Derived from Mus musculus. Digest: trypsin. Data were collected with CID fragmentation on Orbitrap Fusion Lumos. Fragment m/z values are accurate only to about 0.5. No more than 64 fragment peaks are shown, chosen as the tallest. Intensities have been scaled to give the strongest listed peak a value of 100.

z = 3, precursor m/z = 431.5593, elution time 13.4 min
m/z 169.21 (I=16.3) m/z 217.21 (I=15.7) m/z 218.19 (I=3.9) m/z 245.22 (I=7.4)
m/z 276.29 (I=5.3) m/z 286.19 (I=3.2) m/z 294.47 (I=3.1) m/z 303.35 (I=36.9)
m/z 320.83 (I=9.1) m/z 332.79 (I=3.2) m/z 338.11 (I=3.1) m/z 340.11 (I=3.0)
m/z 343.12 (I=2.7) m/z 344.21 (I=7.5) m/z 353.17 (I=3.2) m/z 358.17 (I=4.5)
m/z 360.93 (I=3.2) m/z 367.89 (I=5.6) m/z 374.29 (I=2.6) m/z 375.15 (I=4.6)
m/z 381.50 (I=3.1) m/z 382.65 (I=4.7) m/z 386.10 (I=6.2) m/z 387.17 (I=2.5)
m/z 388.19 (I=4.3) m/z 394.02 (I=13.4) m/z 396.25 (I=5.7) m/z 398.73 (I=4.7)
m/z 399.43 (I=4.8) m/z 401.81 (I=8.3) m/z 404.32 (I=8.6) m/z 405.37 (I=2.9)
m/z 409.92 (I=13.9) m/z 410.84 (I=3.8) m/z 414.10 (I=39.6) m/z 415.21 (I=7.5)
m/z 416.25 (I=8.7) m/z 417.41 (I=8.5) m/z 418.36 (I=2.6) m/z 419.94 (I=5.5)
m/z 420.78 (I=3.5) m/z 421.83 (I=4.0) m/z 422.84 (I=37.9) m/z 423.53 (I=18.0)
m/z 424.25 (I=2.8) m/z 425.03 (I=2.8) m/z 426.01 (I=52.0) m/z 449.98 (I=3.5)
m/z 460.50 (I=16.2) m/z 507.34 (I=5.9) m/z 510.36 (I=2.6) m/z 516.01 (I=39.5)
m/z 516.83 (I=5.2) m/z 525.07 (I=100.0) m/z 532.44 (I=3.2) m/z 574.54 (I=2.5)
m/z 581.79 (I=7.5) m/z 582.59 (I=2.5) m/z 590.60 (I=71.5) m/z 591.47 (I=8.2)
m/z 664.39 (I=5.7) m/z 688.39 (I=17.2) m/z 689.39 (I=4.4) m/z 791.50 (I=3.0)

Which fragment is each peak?
y2 276.29; y3 404.32; y5(2+) 303.35; y7 791.50; y7(2+) 396.25; y8(2+) 460.50; y9(2+) 525.07; y10(2+) 590.60; y10(3+) 394.02; b2 245.22; b3 374.29; b6 688.39; y9-H2O(2+) 516.01; a2 217.21; parent-H2O(3+) 426.01; y3 13C 405.37; b6 13C 689.39

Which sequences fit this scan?
1) IMEKADSNKTR (confidence 0.99)

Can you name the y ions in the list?
y2, y3, y5, y7, y8, y9 and y10.

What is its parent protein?
Synaptosomal-associated protein 25 (Snap25, P60879), residues 181 to 191.

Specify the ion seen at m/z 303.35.
The ion observed at m/z 303.35 is y5(2+). It represents the last 5 residues (SNKTR), charge 2+.